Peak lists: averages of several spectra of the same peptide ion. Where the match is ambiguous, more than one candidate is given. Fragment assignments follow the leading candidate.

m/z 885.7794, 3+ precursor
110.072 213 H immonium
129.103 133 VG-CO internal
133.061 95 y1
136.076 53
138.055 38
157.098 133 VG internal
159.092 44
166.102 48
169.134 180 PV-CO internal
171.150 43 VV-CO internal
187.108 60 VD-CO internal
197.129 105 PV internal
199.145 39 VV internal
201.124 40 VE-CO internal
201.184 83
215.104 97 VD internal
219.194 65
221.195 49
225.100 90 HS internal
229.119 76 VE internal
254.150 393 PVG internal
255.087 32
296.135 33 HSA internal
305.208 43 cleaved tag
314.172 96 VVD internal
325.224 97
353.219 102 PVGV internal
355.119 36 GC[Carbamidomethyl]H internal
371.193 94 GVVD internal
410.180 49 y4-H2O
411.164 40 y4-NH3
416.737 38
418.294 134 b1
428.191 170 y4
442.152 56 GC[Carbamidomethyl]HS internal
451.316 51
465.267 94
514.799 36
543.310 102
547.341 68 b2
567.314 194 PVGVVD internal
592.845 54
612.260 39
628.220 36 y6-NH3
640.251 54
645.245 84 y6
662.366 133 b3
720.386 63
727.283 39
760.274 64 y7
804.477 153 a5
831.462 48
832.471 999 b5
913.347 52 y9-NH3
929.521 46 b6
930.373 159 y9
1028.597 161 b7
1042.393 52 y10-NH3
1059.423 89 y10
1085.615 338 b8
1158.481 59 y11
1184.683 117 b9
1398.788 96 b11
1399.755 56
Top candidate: [iTRAQ8plex]-LEDGLPVGVVDVVEGLDGC[Carbamidomethyl]HSAN
Confidence: very high
Mods: an iTRAQ 8-plex tag on the N-terminus and carbamidomethylation on C19
Explained intensity: 82%
Backbone bonds with an ion: 16 of 22
From protein: 6-phosphogluconolactonase (pgl, P52697)
Protein positions: 111-133
Taxon: Escherichia coli

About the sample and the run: Sample species: Escherichia coli. Ion dissociation was performed by HCD.